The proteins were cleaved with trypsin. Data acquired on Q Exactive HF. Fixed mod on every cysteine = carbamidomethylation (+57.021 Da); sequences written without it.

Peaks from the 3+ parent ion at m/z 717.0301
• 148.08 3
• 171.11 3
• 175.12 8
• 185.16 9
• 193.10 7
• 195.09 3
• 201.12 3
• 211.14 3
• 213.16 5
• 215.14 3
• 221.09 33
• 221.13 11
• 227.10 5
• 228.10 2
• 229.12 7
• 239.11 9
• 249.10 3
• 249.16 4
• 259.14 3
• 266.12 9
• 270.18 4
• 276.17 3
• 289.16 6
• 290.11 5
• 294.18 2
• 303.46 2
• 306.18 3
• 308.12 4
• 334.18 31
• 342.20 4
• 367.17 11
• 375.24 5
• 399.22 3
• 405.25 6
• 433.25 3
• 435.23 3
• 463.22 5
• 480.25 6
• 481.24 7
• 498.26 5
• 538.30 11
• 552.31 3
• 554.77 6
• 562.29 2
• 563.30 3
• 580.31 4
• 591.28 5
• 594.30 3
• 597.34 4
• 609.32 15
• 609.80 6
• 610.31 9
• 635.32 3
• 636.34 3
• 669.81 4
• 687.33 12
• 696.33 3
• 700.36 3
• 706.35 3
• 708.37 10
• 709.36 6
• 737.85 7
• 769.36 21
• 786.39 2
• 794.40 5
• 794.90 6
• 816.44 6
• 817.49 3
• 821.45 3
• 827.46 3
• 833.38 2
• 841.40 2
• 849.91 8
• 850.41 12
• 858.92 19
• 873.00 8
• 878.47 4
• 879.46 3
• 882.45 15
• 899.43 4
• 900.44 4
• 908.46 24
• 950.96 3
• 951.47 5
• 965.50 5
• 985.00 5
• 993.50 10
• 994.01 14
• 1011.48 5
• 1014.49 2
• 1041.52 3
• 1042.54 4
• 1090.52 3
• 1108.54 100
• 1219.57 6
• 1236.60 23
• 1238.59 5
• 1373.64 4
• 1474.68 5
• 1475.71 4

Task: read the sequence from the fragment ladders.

The precursor ion (m/z 717.0301, charge 3+) has a neutral mass of 2148.068 Da.

y fragments, read from the C-terminus, starting with one water and one proton (19.018):
y1 175.12: +156.10 = R
y2 276.17: +101.05 = T
y3 375.24: +99.07 = V
y4 538.30: +163.06 = Y
y6 769.36: +231.06 = a mass that would fit A + C(+57.02)
y7 882.45: +113.09 = L/I
y8 1011.48: +129.03 = E
y9 1108.54: +97.06 = P
y10 1236.60: +128.06 = Q
y11 1373.64: +137.04 = H
From the final y ion to the whole peptide (MH+): 775.44 = a gap (residues unknown)

In the b series, reading runs from the N-terminus and begins at a proton (1.007):
b2 221.09: +220.08 = a mass that would fit G + Y
b3 334.18: +113.09 = L/I
b4 433.25: +99.07 = V
b5 562.29: +129.04 = E
b? 1041.52: +479.23 = a gap (residues unknown)

Across the two ladders, b 562.29 to the complement of y 1373.64: 214.15 = a gap (residues unknown)

These steps get as far as (220.08 Da)LVE(214.15 Da)HQPEL(231.06 Da)YVTR, leaving the gaps open. Read L as L or I.

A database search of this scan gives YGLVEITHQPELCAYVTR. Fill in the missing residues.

220.08 = YG (calculated 220.085)
214.15 = IT (calculated 214.132)
231.06 = C[Carbamidomethyl]A (calculated 231.068)
Peptide mass: 2148.067 Da (calculated).

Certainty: firm
Interpreted peaks: [(171.11, "internal GL"), (175.12, "y1"), (185.16, "internal LV-CO"), (193.10, "a2"), (201.12, "internal VT"), (213.16, "internal LV"), (215.14, "internal IT"), (221.09, "b2"), (227.10, "internal PE"), (229.12, "internal VE"), (239.11, "internal TH"), (259.14, "y2-NH3"), (266.12, "internal HQ"), (270.18, "internal GLV"), (276.17, "y2"), (306.18, "a3"), (334.18, "b3"), (342.20, "internal LVE"), (367.17, "internal THQ"), (375.24, "y3"), (399.22, "internal GLVE"), (405.25, "a4"), (433.25, "b4"), (480.25, "internal ITHQ"), (538.30, "y4"), (554.77, "y9++"), (562.29, "b5"), (609.80, "y10-H2O++"), (687.33, "y11++"), (737.85, "y12++"), (769.36, "y6"), (794.40, "y13++"), (794.90, "y13++ isotope"), (849.91, "y14-H2O++"), (850.41, "y14-NH3++"), (858.92, "y14++"), (882.45, "y7"), (908.46, "y15++"), (985.00, "y17-NH3++"), (993.50, "y17++"), (994.01, "y17++ isotope"), (1011.48, "y8"), (1041.52, "b9"), (1090.52, "y9-H2O"), (1108.54, "y9"), (1219.57, "y10-NH3"), (1236.60, "y10"), (1373.64, "y11")]